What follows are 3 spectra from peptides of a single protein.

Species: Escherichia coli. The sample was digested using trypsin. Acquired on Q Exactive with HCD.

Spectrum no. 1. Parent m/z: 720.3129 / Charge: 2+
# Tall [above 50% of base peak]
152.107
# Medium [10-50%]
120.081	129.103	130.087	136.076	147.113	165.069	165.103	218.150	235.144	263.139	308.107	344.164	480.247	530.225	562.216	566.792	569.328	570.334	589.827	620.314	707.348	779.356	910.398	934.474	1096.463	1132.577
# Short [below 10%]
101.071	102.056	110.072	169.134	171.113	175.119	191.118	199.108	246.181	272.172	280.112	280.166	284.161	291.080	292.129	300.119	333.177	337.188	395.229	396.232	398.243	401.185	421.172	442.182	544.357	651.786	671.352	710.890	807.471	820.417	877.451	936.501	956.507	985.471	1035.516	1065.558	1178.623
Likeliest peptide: M[+15.9949]K[+68.0262]GEMPSDFDAK
Estimated confidence: secure, 99%
Ion assignments: 102.056 -> E immonium; 120.081 -> F immonium; 129.103 -> y1-H2O; 130.087 -> y1-NH3; 147.113 -> y1; 218.150 -> y2; 280.166 -> b2-CH4SO; 300.119 -> PSD internal; 333.177 -> y3; 337.188 -> b3-CH4SO; 344.164 -> b2; 401.185 -> b3; 480.247 -> y4; 530.225 -> b4; 562.216 -> PSDFD internal; 779.356 -> y7; 910.398 -> y8; 1096.463 -> y10

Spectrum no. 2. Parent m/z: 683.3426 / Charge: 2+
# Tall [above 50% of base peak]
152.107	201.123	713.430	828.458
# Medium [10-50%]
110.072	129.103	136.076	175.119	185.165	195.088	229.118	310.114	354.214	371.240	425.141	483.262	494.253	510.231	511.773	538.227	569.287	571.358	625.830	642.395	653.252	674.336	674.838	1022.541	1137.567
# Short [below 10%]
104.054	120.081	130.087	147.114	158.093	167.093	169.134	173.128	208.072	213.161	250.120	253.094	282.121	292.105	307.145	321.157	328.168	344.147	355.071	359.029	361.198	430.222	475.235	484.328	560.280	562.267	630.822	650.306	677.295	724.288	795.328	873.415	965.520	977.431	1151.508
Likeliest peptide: DIDGHDAASIK[+68.0262]R
Estimated confidence: secure, 99%
Ion assignments: 110.072 -> H immonium; 158.093 -> y1-NH3; 167.093 -> GH-CO internal; 175.119 -> y1; 195.088 -> GH internal; 201.123 -> a2; 229.118 -> b2; 253.094 -> HD internal; 310.114 -> DGH internal; 344.147 -> b3; 354.214 -> y2-NH3; 371.240 -> y2; 425.141 -> DGHD internal; 483.262 -> y8^2; 484.328 -> y3; 510.231 -> a5; 511.773 -> y9^2; 538.227 -> b5; 560.280 -> y10-H2O^2; 569.287 -> y10^2; 571.358 -> y4; 625.830 -> y11^2; 642.395 -> y5; 653.252 -> b6; 674.336 -> p-H2O^2; 674.838 -> p-H2O^2 13C; 713.430 -> y6; 724.288 -> b7; 795.328 -> b8; 828.458 -> y7; 965.520 -> y8; 977.431 -> b10-H2O; 1022.541 -> y9; 1137.567 -> y10

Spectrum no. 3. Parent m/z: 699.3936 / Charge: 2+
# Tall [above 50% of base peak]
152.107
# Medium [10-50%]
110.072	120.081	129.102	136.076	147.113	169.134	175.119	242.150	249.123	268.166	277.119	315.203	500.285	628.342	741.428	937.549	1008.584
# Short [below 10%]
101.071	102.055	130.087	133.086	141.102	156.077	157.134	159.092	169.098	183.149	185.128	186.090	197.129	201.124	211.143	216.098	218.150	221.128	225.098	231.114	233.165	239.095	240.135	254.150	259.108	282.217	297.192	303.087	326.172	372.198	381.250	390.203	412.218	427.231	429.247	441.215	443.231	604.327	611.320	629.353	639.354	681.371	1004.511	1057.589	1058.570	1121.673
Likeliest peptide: EFIAK[+68.0262]LQANPAK
Estimated confidence: secure, 99%
Ion assignments: 101.071 -> Q immonium; 102.055 -> a1; 120.081 -> F immonium; 129.102 -> y1-H2O; 130.087 -> y1-NH3; 141.102 -> PA-CO internal; 147.113 -> y1; 157.134 -> IA-CO internal; 169.098 -> PA internal; 185.128 -> IA internal; 186.090 -> AN internal; 201.124 -> y2-NH3; 218.150 -> y2; 242.150 -> LQ internal; 249.123 -> a2; 259.108 -> b2-H2O; 268.166 -> AK[+68.0262] internal; 277.119 -> b2; 297.192 -> y3-H2O; 315.203 -> y3; 381.250 -> IAK[+68.0262] internal; 390.203 -> b3; 412.218 -> y4-NH3; 427.231 -> LQAN internal; 429.247 -> y4; 443.231 -> b4-H2O; 500.285 -> y5; 611.320 -> y6-NH3; 628.342 -> y6; 639.354 -> b5-H2O; 741.428 -> y7; 937.549 -> y8; 1008.584 -> y9; 1121.673 -> y10

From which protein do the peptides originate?
Transketolase 1 (tktA, P27302).

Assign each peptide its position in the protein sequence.
DIDGHDAASIKR (215-226), MKGEMPSDFDAK (329-340), EFIAKLQANPAK (343-354).

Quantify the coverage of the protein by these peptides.
36 of the 663 residues, or 5%.